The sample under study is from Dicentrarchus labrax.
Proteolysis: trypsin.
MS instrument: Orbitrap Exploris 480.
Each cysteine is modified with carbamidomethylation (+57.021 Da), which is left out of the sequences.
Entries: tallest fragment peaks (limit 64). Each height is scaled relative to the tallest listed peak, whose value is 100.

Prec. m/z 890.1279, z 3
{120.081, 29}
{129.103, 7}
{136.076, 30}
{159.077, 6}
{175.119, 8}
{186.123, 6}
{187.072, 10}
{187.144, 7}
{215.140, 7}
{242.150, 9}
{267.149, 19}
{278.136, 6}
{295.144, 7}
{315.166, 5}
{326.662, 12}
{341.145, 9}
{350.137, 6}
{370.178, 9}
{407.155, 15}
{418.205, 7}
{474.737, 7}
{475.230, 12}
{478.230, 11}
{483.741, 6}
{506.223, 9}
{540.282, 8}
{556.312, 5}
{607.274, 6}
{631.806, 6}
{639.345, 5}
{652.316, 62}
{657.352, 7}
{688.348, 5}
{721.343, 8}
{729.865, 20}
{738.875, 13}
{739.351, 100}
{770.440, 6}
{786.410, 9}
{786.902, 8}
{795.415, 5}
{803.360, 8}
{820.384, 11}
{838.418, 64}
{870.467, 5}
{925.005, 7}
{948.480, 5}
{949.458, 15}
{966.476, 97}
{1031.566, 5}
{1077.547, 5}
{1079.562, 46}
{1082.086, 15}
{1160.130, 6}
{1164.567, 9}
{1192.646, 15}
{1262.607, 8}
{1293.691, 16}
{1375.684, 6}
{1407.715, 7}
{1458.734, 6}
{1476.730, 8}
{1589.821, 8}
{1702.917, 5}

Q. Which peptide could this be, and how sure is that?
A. GEYGVTNVGKQELTLIQVSPHNER (firm, 99%)

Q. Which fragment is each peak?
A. 175.119 [y1] | 418.205 [y3] | 278.136 [y4^2+] | 652.316 [y5] | 326.662 [y5^2+] | 739.351 [y6] | 370.178 [y6^2+] | 838.418 [y7] | 966.476 [y8] | 483.741 [y8^2+] | 1079.562 [y9] | 540.282 [y9^2+] | 1192.646 [y10] | 1293.691 [y11] | 925.005 [y16^2+] | 1031.566 [y18^2+] | 1082.086 [y19^2+] | 1160.130 [y21^2+] | 187.072 [b2] | 350.137 [b3] | 407.155 [b4] | 506.223 [b5] | 607.274 [b6] | 820.384 [b8] | 1262.607 [b12] | 631.806 [b12^2+] | 1375.684 [b13] | 688.348 [b13^2+] | 1476.730 [b14] | 738.875 [b14^2+] | 1589.821 [b15] | 795.415 [b15^2+] | 1702.917 [b16] | 721.343 [y6-H2O] | 949.458 [y8-NH3] | 474.737 [y8-H2O^2+] | 475.230 [y8-NH3^2+] | 803.360 [b8-NH3] | 1458.734 [b14-H2O] | 729.865 [b14-H2O^2+] | 786.410 [b15-H2O^2+] | 786.902 [b15-NH3^2+] | 159.077 [a2] | 478.230 [a5] | 186.123 [internal GK] | 187.144 [internal LT-CO] | 215.140 [internal LT] | 242.150 [internal IQ] | 315.166 [internal VTN] | 136.076 [imm(Y)]

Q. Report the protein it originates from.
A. Vitellogenin domain-containing protein (apobb.1, A0A8C4GX89), residues 259 to 282; number of other genes with the same peptide: 1.

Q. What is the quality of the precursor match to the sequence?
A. Theoretical m/z 890.1278; mass error +0.1 ppm.